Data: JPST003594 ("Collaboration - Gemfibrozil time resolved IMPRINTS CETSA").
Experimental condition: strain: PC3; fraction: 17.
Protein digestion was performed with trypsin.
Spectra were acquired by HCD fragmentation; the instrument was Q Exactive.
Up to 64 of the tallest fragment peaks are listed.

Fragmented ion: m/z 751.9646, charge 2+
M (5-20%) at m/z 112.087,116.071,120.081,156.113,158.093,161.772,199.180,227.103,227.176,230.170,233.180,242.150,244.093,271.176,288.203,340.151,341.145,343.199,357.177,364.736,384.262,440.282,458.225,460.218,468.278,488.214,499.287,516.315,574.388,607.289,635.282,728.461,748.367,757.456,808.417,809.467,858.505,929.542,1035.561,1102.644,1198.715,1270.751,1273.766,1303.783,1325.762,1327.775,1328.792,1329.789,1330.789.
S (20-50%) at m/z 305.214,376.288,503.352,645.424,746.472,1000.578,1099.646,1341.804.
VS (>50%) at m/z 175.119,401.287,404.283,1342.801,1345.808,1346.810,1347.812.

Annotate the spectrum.
mz,ion
112.09,immonium R-NH3
158.09,y1-NH3
175.12,y1
199.18,internal II-CO
227.18,internal II
242.15,internal LQ
244.09,internal QD
271.18,y2-NH3
288.20,y2
305.21,cleaved tag
343.20,internal TLQ
357.18,internal LQD
376.29,a1
384.26,y3-NH3
401.29,y3
404.28,b1
458.23,internal TLQD
499.29,y4-NH3
503.35,b2
516.32,y4
574.39,b3
645.42,b4
728.46,b5-H2O
746.47,b5
757.46,y6
858.51,y7
929.54,y8
1000.58,y9
1099.65,y10
1102.64,b8

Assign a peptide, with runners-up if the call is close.
(+304.21)-VVAATLQDIIR (very strong)

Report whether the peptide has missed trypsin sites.
No, none.

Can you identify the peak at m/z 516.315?
The peak at m/z 516.315 is y4: the last 4 residues (DIIR), charge 1+.

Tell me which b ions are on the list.
b1, b2, b3, b4, b5 and b8.

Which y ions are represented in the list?
y1, y2, y3, y4, y6, y7, y8, y9 and y10.